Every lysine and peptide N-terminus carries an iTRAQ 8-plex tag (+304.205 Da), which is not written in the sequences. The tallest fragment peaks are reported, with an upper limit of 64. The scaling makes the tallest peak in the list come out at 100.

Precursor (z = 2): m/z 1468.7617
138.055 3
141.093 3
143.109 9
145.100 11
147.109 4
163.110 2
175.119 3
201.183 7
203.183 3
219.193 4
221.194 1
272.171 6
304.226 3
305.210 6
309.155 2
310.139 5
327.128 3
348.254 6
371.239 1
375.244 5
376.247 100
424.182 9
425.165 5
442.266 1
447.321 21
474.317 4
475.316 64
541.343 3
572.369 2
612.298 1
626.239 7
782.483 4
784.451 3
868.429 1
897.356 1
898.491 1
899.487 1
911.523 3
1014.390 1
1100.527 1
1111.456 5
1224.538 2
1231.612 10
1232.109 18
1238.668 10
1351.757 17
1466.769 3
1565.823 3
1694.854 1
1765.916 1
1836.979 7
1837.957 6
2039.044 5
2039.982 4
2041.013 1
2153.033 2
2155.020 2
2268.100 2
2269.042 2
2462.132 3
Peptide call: AVPPN(deam)NSN(deam)AAEVDLPTEELQGLVPR
Confidence: 80%
Lower-ranked matches: AVPPNN(deam)SN(deam)AAEVDLPTEELQGLVPR (5%); AVPPN(deam)N(deam)SNAAEVDLPTEELQGLVPR (5%)
The peaks do not settle the modification site.
Precursor neutral mass: 2935.509 Da
Peak labels (best match):
m/z 175.119: y1 +R
m/z 272.171: y2 +P
m/z 371.239: y3 +V
m/z 541.343: y5 +GL
m/z 782.483: y7 +LQ
m/z 911.523: y8 +E
m/z 1238.668: y11 +PTE
m/z 1351.757: y12 +L
m/z 1466.769: y13 +D
m/z 1565.823: y14 +V
m/z 1765.916: y16 +AE
m/z 1836.979: y17 +A
m/z 2039.044: y19 +SN(deam)
m/z 2153.033: y20 +N
m/z 1231.612: y23 2+ +PPN(deam)
m/z 376.247: b1 +A
m/z 475.316: b2 +V
m/z 572.369: b3 +P
m/z 784.451: b5 +PN(deam)
m/z 898.491: b6 +N
m/z 2155.020: b18
m/z 2268.100: b19 +L
m/z 348.254: a1
m/z 447.321: a2
m/z 310.139: int PPN(deam)
m/z 327.128: int PN(deam)N
m/z 424.182: int PPN(deam)N
m/z 626.239: int PPN(deam)NSN(deam)
m/z 305.210: cleaved tag
m/z 899.487: b6 iso1
m/z 1232.109: y23 2+ iso1

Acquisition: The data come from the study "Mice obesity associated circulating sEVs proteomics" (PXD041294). The peptides result from digestion with trypsin. Instrument: Q Exactive.